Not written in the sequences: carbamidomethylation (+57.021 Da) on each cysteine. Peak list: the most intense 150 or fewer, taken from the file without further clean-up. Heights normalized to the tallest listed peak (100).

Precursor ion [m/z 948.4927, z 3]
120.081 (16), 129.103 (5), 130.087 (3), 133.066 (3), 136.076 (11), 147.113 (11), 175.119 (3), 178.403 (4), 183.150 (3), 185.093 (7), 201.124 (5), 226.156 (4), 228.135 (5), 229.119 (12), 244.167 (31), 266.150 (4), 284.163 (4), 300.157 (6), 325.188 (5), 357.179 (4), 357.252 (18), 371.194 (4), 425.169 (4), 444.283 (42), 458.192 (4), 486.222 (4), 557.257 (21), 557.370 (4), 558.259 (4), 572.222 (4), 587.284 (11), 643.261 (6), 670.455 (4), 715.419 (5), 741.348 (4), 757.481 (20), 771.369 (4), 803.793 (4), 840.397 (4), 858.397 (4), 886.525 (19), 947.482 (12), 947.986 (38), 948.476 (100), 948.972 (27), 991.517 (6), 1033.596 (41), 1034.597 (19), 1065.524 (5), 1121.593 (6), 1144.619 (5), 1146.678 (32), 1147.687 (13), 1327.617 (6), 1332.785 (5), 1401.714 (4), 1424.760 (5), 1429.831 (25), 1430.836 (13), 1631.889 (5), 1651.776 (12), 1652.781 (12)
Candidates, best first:
- VEAAGEPSPLNFDSPSVLFESLISPIK (90%)
Modified residues: none
Calculated monoisotopic mass: 2842.4640 Da
Explained intensity: 55%
Bond coverage: 19 of 26
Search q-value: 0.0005
Annotation: 444.283 y4, 1033.596 y9, 1146.678 y10, 1429.831 y13, 557.257 b6, 757.481 y7, 886.525 y8, 1034.597 y9 isotope, 357.252 y3, 120.081 imm. F, 1147.687 y10 isotope, 1430.836 y13 isotope, 229.119 b2, 587.284 int(PLNFD), 147.113 y1, 185.093 int(PS), 1327.617 b13, 300.157 b3, 715.419 y13^2, 201.124 a2, 325.188 int(PLN), 129.103 y1-H2O, 1332.785 y12, 228.135 int(LN), 1631.889 y15, 1065.524 b11, 371.194 b4, 558.259 b6 isotope, 741.348 b8, 670.455 y6, 557.370 y5, 284.163 int(PSV), 266.150 int(PSV-H2O), 130.087 y1-NH3

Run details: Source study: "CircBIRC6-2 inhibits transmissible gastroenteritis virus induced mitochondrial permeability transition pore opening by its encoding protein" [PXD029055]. Taxonomy: Sus scrofa domesticus. Sample conditions: strain: IPEC-J2; material: cells; genotype: overexpression of Flag-BIRC6-236aa; treatment: TGEV infection; dose: 1 MOI; time: 12 h after infection; extract: anti-Flag immunoprecipitate. Protease used: trypsin. The instrument in this experiment was Orbitrap Fusion Lumos; ions were fragmented by HCD.